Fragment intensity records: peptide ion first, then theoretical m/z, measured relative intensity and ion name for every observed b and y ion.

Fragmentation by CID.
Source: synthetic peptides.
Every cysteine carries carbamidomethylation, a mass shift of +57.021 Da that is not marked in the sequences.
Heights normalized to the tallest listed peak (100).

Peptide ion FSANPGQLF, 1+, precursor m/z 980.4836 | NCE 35
815.405 : 70 (b8) / 746.383 : 3 (y7) / 702.321 : 21 (b7) / 675.346 : 16 (y6) / 574.262 : 3 (b6)
561.303 : 100 (y5)

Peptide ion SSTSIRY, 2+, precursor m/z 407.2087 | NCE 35
639.346 : 100 (y5) / 632.336 : 69 (b6) / 538.298 : 47 (y4) / 476.235 : 3 (b5) / 451.266 : 22 (y3)
363.693 : 6 (y6^2+) / 363.151 : 8 (b4) / 338.182 : 14 (y2) / 320.177 : 22 (y5^2+) / 316.672 : 14 (b6^2+)
276.119 : 6 (b3) / 182.081 : 53 (y1) / 175.071 : 33 (b2)

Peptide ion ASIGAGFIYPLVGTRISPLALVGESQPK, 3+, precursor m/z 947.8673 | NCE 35
1503.832 : 1 (b15) / 1494.864 : 1 (y14) / 1347.731 : 2 (b14) / 1338.763 : 2 (y13) / 1299.718 : 10 (b26^2+)
1285.721 : 32 (y25^2+) / 1257.210 : 25 (y24^2+) / 1246.683 : 4 (b13) / 1235.689 : 7 (b25^2+) / 1225.679 : 4 (y12)
1221.691 : 95 (y23^2+) / 1193.181 : 51 (y22^2+) / 1192.173 : 4 (b24^2+) / 1189.662 : 6 (b12) / 1138.647 : 6 (y11)
1127.651 : 3 (b23^2+) / 1119.646 : 86 (y21^2+) / 1099.141 : 5 (b22^2+) / 1090.593 : 5 (b11) / 1063.104 : 100 (y20^2+)
1049.607 : 4 (b21^2+) / 1041.594 : 2 (y10) / 993.065 : 1 (b20^2+) / 981.573 : 65 (y19^2+) / 957.546 : 1 (b19^2+)
933.046 : 9 (y18^2+) / 928.510 : 17 (y9) / 901.004 : 2 (b18^2+) / 880.456 : 4 (b9) / 876.504 : 4 (y17^2+)
852.478 : 8 (b17^2+) / 826.970 : 13 (y16^2+) / 808.962 : 6 (b16^2+) / 798.459 : 4 (y15^2+) / 752.420 : 1 (b15^2+)
747.936 : 3 (y14^2+) / 744.389 : 6 (y7) / 717.393 : 6 (b8) / 645.320 : 5 (y6) / 613.343 : 6 (y12^2+)
604.309 : 5 (b7) / 588.299 : 2 (y5) / 569.827 : 3 (y11^2+) / 464.759 : 2 (y9^2+) / 457.241 : 1 (b6)
429.240 : 1 (y8^2+) / 400.219 : 3 (b5) / 372.224 : 2 (y3)

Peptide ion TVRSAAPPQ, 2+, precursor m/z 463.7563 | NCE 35
726.389 : 6 (y7) / 683.383 : 9 (b7) / 586.331 : 100 (b6) / 570.288 : 2 (y6) / 515.294 : 4 (b5)
444.257 : 5 (b4) / 412.219 : 4 (y4) / 390.722 : 15 (b8^2+) / 357.224 : 2 (b3) / 342.195 : 19 (b7^2+)
341.182 : 97 (y3) / 244.129 : 10 (y2) / 201.123 : 2 (b2)

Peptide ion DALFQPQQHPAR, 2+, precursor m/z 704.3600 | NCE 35
1233.601 : 2 (b11) / 1108.565 : 7 (y9) / 1065.511 : 14 (b9) / 961.496 : 22 (y8) / 928.452 : 3 (b8)
833.438 : 100 (y7) / 736.385 : 3 (y6) / 672.335 : 8 (b6) / 646.847 : 23 (y11^2+) / 611.328 : 8 (y10^2+)
608.326 : 4 (y5) / 575.282 : 6 (b5) / 554.786 : 10 (y9^2+) / 481.252 : 4 (y8^2+) / 480.268 : 12 (y4)
447.224 : 8 (b4) / 417.222 : 6 (y7^2+) / 343.209 : 15 (y3) / 300.155 : 15 (b3)

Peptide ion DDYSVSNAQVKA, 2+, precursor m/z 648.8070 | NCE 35
1079.464 : 94 (b10) / 1066.553 : 3 (y10) / 980.396 : 17 (b9) / 903.489 : 37 (y9) / 852.337 : 15 (b8)
816.457 : 26 (y8) / 781.300 : 6 (b7) / 717.389 : 100 (y7) / 667.257 : 8 (b6) / 630.357 : 26 (y6)
604.283 : 42 (b11^2+) / 591.293 : 7 (y11^2+) / 580.225 : 24 (b5) / 533.780 : 34 (y10^2+) / 516.314 : 17 (y5)
481.157 : 13 (b4) / 445.277 : 18 (y4) / 394.124 : 13 (b3) / 317.218 : 13 (y3) / 231.061 : 1 (b2)
218.150 : 28 (y2)

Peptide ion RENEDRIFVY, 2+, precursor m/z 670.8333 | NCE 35
1184.558 : 10 (y9) / 1159.585 : 1 (b9) / 1060.517 : 1 (b8) / 1055.516 : 12 (y8) / 941.473 : 5 (y7)
812.430 : 40 (y6) / 800.365 : 2 (b6) / 697.403 : 96 (y5) / 644.263 : 100 (b5) / 580.296 : 44 (b9^2+)
541.302 : 3 (y4) / 530.762 : 50 (b8^2+) / 529.237 : 32 (b4) / 471.240 : 2 (y7^2+) / 457.228 : 10 (b7^2+)
400.686 : 36 (b6^2+) / 400.194 : 8 (b3) / 286.151 : 6 (b2) / 281.150 : 6 (y2)

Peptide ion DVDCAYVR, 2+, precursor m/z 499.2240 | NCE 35
823.329 : 13 (b7) / 783.345 : 97 (y6) / 724.261 : 9 (b6) / 668.318 : 23 (y5) / 561.197 : 10 (b5)
508.288 : 14 (y4) / 490.160 : 100 (b4) / 441.711 : 5 (y7^2+) / 437.251 : 18 (y3) / 392.176 : 21 (y6^2+)
334.663 : 1 (y5^2+) / 330.130 : 7 (b3) / 274.187 : 10 (y2) / 215.103 : 22 (b2) / 175.119 : 8 (y1)

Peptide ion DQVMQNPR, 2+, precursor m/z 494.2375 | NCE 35
813.356 : 4 (b7) / 744.382 : 92 (y6) / 716.303 : 17 (b6) / 645.314 : 100 (y5) / 602.260 : 17 (b5)
514.273 : 40 (y4) / 474.202 : 17 (b4) / 436.724 : 10 (y7^2+) / 386.215 : 31 (y3) / 372.695 : 4 (y6^2+)
343.161 : 48 (b3) / 272.172 : 27 (y2) / 244.093 : 62 (b2) / 175.119 : 6 (y1)

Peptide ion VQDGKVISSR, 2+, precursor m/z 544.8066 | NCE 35
914.494 : 5 (b9) / 861.479 : 100 (y8) / 746.452 : 50 (y7) / 740.430 : 15 (b7) / 689.430 : 10 (y6)
627.346 : 15 (b6) / 561.336 : 60 (y5) / 528.278 : 45 (b5) / 495.272 : 40 (y9^2+) / 462.267 : 45 (y4)
431.243 : 30 (y8^2+) / 400.183 : 5 (b4) / 373.730 : 5 (y7^2+) / 349.183 : 30 (y3) / 343.161 : 15 (b3)
228.134 : 25 (b2) / 175.119 : 15 (y1)

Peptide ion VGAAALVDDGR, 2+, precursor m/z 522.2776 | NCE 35
944.480 : 4 (y10) / 887.458 : 5 (y9) / 869.436 : 2 (b10) / 816.421 : 26 (y8) / 812.415 : 13 (b9)
745.384 : 54 (y7) / 697.388 : 10 (b8) / 674.347 : 96 (y6) / 582.361 : 34 (b7) / 561.263 : 100 (y5)
483.293 : 67 (b6) / 472.743 : 17 (y10^2+) / 462.194 : 62 (y4) / 444.233 : 15 (y9^2+) / 408.714 : 4 (y8^2+)
373.196 : 6 (y7^2+) / 370.208 : 35 (b5) / 347.167 : 9 (y3) / 337.677 : 1 (y6^2+) / 299.171 : 16 (b4)
281.135 : 2 (y5^2+) / 232.140 : 8 (y2) / 228.134 : 10 (b3) / 157.097 : 3 (b2)

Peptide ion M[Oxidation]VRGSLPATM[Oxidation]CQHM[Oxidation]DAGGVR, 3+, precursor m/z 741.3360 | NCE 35
1024.444 : 40 (b19^2+) / 986.447 : 40 (y9) / 882.370 : 100 (b15^2+) / 858.389 : 20 (y8) / 781.829 : 20 (y14^2+)
733.303 : 60 (y13^2+) / 721.330 : 60 (y7) / 660.350 : 80 (b6) / 574.294 : 40 (y6) / 573.743 : 20 (y10^2+)
460.234 : 20 (b4) / 459.267 : 80 (y5)

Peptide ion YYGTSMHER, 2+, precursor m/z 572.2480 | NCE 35
980.425 : 4 (y8) / 969.377 : 4 (b8) / 840.334 : 4 (b7) / 817.362 : 100 (y7) / 760.341 : 9 (y6)
659.293 : 21 (y5) / 490.716 : 24 (y8^2+) / 485.203 : 3 (b4) / 441.220 : 12 (y3) / 409.185 : 34 (y7^2+)
384.155 : 5 (b3) / 380.674 : 2 (y6^2+) / 330.150 : 2 (y5^2+) / 327.134 : 15 (b2) / 304.162 : 5 (y2)
175.119 : 2 (y1)

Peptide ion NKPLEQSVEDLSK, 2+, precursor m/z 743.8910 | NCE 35
1340.669 : 3 (b12) / 1253.637 : 4 (b11) / 1244.637 : 100 (y11) / 1147.584 : 3 (y10) / 1140.553 : 6 (b10)
1034.500 : 7 (y9) / 1025.526 : 4 (b9) / 905.457 : 7 (y8) / 896.484 : 2 (b8) / 797.415 : 1 (b7)
777.399 : 6 (y7) / 710.383 : 3 (b6) / 690.367 : 3 (y6) / 686.870 : 8 (y12^2+) / 622.822 : 28 (y11^2+)
591.298 : 3 (y5) / 582.325 : 4 (b5) / 462.256 : 4 (y4) / 453.282 : 1 (b4) / 347.229 : 4 (y3)
340.198 : 2 (b3) / 243.145 : 5 (b2) / 234.145 : 1 (y2)